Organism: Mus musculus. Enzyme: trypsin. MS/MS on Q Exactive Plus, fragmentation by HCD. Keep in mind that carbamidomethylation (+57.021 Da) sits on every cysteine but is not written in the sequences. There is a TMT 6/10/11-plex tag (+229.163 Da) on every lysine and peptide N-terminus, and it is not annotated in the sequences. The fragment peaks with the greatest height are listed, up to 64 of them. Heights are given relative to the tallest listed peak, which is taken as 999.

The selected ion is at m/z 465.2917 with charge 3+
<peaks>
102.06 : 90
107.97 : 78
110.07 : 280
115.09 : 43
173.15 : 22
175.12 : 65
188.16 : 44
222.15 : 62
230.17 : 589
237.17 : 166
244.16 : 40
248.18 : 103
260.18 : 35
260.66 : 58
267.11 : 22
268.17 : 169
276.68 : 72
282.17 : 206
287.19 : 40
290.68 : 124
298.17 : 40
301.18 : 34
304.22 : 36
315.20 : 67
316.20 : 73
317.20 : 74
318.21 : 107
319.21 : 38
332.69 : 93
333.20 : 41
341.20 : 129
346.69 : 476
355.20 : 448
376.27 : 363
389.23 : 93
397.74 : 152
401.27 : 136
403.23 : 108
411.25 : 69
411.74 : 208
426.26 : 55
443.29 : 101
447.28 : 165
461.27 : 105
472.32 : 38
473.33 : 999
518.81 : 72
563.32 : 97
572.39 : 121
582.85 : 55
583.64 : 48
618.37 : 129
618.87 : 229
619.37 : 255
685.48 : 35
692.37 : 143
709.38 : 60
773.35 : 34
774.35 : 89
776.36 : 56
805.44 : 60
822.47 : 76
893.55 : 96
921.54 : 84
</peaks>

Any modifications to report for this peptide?
The answer is no.

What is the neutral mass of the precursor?
1392.853 Da, obtained as 3 × (m/z − 1.00728).

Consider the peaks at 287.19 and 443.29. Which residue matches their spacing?
The observed gap, 156.10, agrees with the residue mass of arginine (R), 156.10.

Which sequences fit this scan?
GRHEIVPK (99%)

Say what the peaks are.
| m/z | ion |
|---|---|
| 102.06 | Imm-E |
| 110.07 | Imm-H |
| 222.15 | b(2)++ |
| 230.17 | whole tag |
| 237.17 | y(2)++ |
| 267.11 | int HE |
| 282.17 | b(3)-NH3++ |
| 287.19 | b(1) |
| 290.68 | b(3)++ |
| 346.69 | b(4)-NH3++ |
| 355.20 | b(4)++ |
| 376.27 | y(1) |
| 403.23 | b(5)-NH3++ |
| 411.74 | b(5)++ |
| 426.26 | b(2)-NH3 |
| 443.29 | b(2) |
| 461.27 | b(6)++ |
| 473.33 | y(2) |
| 563.32 | b(3)-NH3 |
| 572.39 | y(3) |
| 685.48 | y(4) |
| 692.37 | b(4)-NH3 |
| 805.44 | b(5)-NH3 |
| 822.47 | b(5) |
| 893.55 | a(6) |
| 921.54 | b(6) |

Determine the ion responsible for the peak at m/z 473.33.
The ion y(2) gives the peak at m/z 473.33; it corresponds to the last 2 residues (PK), charge 1+.